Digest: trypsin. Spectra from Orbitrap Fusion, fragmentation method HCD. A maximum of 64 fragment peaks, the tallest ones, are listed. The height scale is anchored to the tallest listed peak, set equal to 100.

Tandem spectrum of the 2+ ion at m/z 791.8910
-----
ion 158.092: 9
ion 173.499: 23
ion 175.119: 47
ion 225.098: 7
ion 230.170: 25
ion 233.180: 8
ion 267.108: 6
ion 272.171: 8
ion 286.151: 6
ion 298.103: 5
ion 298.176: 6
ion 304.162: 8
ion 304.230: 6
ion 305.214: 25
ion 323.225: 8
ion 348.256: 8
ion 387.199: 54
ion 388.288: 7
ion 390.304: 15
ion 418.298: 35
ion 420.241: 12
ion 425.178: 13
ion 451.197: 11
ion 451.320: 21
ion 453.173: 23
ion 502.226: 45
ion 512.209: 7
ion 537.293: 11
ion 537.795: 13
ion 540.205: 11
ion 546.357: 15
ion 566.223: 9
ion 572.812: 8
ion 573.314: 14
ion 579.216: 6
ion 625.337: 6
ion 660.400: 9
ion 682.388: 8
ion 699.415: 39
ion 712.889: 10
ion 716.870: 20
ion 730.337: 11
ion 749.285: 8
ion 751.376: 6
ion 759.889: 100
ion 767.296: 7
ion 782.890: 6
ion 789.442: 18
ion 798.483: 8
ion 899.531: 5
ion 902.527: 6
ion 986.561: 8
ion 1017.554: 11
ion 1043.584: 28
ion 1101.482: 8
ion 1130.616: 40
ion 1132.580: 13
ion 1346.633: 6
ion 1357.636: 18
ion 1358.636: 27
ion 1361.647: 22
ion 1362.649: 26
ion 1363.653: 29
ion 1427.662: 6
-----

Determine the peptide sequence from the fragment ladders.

At charge 2+, a precursor m/z of 791.8910 gives a neutral mass of 1581.767 Da.

y series, reading in from the C-terminus, initial value water plus a proton (19.018):
y1 175.119: +156.101 = R
y2 304.162: +129.043 = E
y3 451.197: +147.035 = M(+15.99)
y4 566.223: +115.026 = D
The whole peptide (MH+) lies 1016.55 above the last y ion, matching a gap (residues unknown)

b fragments, read from the N-terminus, starting with one proton (1.007):
b1 418.298: +417.291 = L/I with the terminal +304.21
b2 546.357: +128.059 = Q
b3 660.400: +114.043 = N
b4 789.442: +129.042 = E
b5 902.527: +113.085 = L/I
b6 1017.554: +115.027 = D
b7 1132.580: +115.026 = D
Gap between the last b ion and the whole peptide (MH+, less water): 432.18 = a gap (residues unknown)

Peptide match [TMTpro]-LQNELDDM[Oxidation]ER; calc. mass 1581.763 Da. The ladders do not distinguish L from I.

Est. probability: 99%
Peak annotations: 158.09 (y1-NH3); 175.12 (y1); 286.15 (y2-H2O); 304.16 (y2); 305.21 (tag ion); 387.20 (y3-CH4SO); 390.30 (a1); 418.30 (b1); 451.20 (y3); 502.23 (y4-CH4SO); 546.36 (b2); 566.22 (y4); 660.40 (b3); 730.34 (y6-CH4SO); 759.89 (parent-CH4SO++); 782.89 (parent-H2O++); 789.44 (b4); 902.53 (b5); 1017.55 (b6); 1101.48 (y9-CH4SO); 1132.58 (b7)